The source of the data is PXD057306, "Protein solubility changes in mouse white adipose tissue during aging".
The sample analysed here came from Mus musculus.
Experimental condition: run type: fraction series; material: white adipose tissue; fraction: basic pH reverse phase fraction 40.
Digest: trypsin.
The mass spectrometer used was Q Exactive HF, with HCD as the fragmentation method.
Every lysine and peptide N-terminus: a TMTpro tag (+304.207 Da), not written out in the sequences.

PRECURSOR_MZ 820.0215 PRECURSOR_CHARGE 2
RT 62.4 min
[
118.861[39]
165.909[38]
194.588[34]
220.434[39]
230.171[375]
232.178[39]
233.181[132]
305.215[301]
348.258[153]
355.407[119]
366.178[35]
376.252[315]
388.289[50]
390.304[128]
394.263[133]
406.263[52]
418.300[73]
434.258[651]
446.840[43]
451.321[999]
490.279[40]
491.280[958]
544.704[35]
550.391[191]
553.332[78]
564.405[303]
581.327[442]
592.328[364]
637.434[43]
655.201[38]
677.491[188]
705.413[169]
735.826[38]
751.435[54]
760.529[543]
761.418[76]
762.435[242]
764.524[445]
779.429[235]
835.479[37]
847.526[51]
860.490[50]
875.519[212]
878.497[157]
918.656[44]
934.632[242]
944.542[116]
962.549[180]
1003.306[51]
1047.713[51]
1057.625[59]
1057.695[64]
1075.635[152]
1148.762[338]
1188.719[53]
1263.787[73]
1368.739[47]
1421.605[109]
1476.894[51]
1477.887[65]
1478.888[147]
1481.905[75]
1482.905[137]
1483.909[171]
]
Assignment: ADTIRTLIK, fairly confident, 90%
Mods: only the fixed ones
Molecular formula: C61[13C]14H133N15[15N]4O20
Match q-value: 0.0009
Protein: DNA replication complex GINS protein PSF2 (Gins2, Q9D600)
Species: Mus musculus
Measured neutral mass: 1638.028 Da
Order taken from the database: R5-T6
Assignments:
305.22  whole tag
348.26  a1
376.25  b1
451.32  y1
491.28  b2
564.41  y2
592.33  b3
677.49  y3
705.41  b4
760.53  y4-H2O
934.63  y5
944.54  b6-H2O
962.55  b6
1047.71  y6
1057.63  b7-H2O
1075.64  b7
1148.76  y7
1188.72  b8
1263.79  y8